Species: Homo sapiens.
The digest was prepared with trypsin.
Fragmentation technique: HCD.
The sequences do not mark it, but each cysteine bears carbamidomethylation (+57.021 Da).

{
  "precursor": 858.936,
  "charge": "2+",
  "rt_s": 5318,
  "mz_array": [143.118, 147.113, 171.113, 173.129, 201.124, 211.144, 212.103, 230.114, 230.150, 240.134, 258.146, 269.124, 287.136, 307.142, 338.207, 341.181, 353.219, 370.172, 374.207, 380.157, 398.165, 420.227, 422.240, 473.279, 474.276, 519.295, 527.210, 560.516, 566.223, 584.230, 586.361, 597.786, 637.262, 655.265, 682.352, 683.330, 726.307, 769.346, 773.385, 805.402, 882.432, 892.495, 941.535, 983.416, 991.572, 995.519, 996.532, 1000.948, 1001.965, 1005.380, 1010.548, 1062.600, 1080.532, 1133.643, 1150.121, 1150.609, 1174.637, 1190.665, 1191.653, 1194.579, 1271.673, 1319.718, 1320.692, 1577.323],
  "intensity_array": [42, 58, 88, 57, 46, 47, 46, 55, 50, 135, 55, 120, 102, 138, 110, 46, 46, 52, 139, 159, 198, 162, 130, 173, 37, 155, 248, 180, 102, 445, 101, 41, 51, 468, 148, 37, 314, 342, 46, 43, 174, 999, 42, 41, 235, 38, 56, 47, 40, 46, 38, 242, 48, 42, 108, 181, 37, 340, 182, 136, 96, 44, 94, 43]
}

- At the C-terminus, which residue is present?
  It is lysine (K).

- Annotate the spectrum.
  143.118: int AV-CO
147.113: y1
171.113: int AV
211.144: int PI
212.103: int TQ-H2O
230.114: int TQ
269.124: int GTQ-H2O
287.136: int GTQ
307.142: y2
370.172: a4
374.207: int PIY
380.157: b4-H2O
398.165: b4
420.227: y3
473.279: int VPIY
519.295: y4
527.210: b5
566.223: b6-H2O
584.230: b6
586.361: int PIYVI
637.262: b7-H2O
655.265: b7
682.352: y5
726.307: b8
892.495: y7
991.572: y8
1062.600: y9
1133.643: y10
1190.665: y11
1319.718: y12

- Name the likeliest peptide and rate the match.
  (pyro)-QGTQEGAAVPIYVICK - firm, 99%

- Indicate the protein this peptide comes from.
  Adenylyltransferase and sulfurtransferase MOCS3 (MOCS3, O95396), residues 398 to 413.

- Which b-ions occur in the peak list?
  b4, b5, b6, b7 and b8.

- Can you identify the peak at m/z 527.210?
  The peak at m/z 527.210 is assigned to b5, which represents the first 5 residues (QGTQE), charge 1+.